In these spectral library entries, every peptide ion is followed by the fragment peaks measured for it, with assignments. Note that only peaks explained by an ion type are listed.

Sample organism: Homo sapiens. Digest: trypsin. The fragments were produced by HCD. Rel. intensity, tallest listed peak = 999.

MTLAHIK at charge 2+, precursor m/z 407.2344
682.422: 999 "y6"
581.374: 785 "y5"
322.186: 401 "int(LAH)"
205.099: 397 "a2"
468.291: 338 "y4"
110.071: 293 "immonium H"
423.231: 209 "int(TLAH)"
397.254: 190 "y3"
435.270: 158 "int(LAHI)"
129.102: 144 "y1-H2O"
233.094: 138 "b2"
147.112: 135 "y1"
215.084: 128 "b2-H2O"
209.103: 121 "int(AH)"
130.086: 118 "y1-NH3"
251.149: 115 "int(HI)"
260.195: 91 "y2"
223.154: 83 "int(HI-CO)"
341.715: 41 "y6++"
332.707: 28 "y6-H2O++"
554.270: 25 "b5"
181.108: 24 "int(AH-CO)"
291.192: 23 "y5++"
667.350: 21 "b6"
Certainty: 99%

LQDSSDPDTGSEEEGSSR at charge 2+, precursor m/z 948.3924
1250.511: 999 "y12"
242.149: 404 "b2"
1038.431: 367 "y10"
937.383: 248 "y9"
357.176: 169 "b3"
225.123: 155 "b2-NH3"
406.203: 150 "y4"
244.092: 149 "int(QD)"
664.289: 101 "y6"
535.246: 101 "y5"
1232.497: 99 "b12"
1654.624: 96 "y16"
1153.461: 96 "y11"
1365.542: 79 "y13"
203.066: 75 "int(DS)"
625.762: 73 "y12++"
646.267: 73 "b6"
1452.568: 72 "y14"
880.366: 67 "y8"
793.323: 55 "y7"
213.087: 48 "int(DP)"
175.119: 48 "y1"
444.210: 47 "b4"
340.150: 45 "b3-NH3"
405.126: 43 "int(DSSD)"
214.154: 38 "a2"
331.124: 38 "int(QDS)"
616.759: 36 "y12-H2O++"
617.252: 34 "y12-NH3++"
349.181: 31 "y3"
628.254: 30 "b6-H2O"
313.115: 30 "int(QDS-H2O)"
629.247: 29 "b6-NH3"
314.134: 27 "int(PDT)"
259.092: 15 "int(EE)"
101.071: 15 "immonium Q"
426.200: 15 "b4-H2O"
262.151: 14 "y2"
102.055: 14 "immonium E"
1136.424: 13 "y11-NH3"
296.124: 13 "int(PDT-H2O)"
Certainty: 99%

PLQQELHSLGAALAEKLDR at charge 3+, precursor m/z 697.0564
175.120: 999 "y1"
867.466: 928 "y16-NH3++"
731.406: 888 "y6"
183.150: 854 "a2"
215.140: 843 "int(EL-CO)"
1043.596: 792 "y10"
211.146: 541 "b2"
844.497: 531 "y7"
940.510: 529 "y17++ M+1"
110.072: 521 "immonium H"
747.419: 518 "y14++"
931.504: 514 "y17-NH3++"
467.250: 465 "b8++"
552.300: 449 "b10++"
691.389: 410 "precursor-NH3+++"
623.336: 382 "b12++"
875.981: 358 "y16++"
940.012: 356 "y17++"
587.822: 334 "b11++"
915.534: 327 "y8"
931.022: 319 "y17-H2O++"
531.331: 197 "y4"
691.047: 184 "precursor-H2O+++"
423.730: 176 "b7++"
1243.698: 173 "y12"
129.066: 169 "int(GA)"
514.784: 164 "b9-H2O++"
986.577: 160 "y9"
660.375: 154 "y5"
339.204: 149 "b3"
243.136: 149 "int(EL)"
Certainty: 99%